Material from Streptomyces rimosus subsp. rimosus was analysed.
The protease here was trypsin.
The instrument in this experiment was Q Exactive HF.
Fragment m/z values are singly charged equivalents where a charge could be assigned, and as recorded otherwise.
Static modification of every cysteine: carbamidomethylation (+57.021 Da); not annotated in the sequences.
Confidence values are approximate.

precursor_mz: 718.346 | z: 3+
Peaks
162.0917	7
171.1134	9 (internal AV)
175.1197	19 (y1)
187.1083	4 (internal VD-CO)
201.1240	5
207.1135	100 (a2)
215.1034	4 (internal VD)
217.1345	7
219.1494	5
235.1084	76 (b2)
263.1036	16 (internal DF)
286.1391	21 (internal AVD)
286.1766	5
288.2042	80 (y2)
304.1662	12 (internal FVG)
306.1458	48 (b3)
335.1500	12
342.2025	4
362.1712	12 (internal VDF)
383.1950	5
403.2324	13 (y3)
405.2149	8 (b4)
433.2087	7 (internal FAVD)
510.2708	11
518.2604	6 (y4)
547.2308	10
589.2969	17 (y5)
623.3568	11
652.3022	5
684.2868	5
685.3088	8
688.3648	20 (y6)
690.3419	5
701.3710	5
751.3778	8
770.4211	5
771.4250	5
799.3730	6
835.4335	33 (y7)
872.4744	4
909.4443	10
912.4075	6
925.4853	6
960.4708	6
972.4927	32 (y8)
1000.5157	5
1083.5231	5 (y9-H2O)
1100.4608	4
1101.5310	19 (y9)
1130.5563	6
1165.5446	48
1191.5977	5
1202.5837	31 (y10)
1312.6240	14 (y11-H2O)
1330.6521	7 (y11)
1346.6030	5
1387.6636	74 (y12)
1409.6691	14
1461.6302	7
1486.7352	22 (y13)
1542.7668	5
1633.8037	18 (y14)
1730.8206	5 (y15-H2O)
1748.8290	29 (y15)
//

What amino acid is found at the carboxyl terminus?
That is arginine (R).

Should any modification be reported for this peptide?
No, there is none to report.

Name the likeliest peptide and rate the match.
SFAVDFVGQTEHFVADDLR, 99%

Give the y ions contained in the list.
y1, y2, y3, y4, y5, y6, y7, y8, y9, y10, y11, y12, y13, y14 and y15.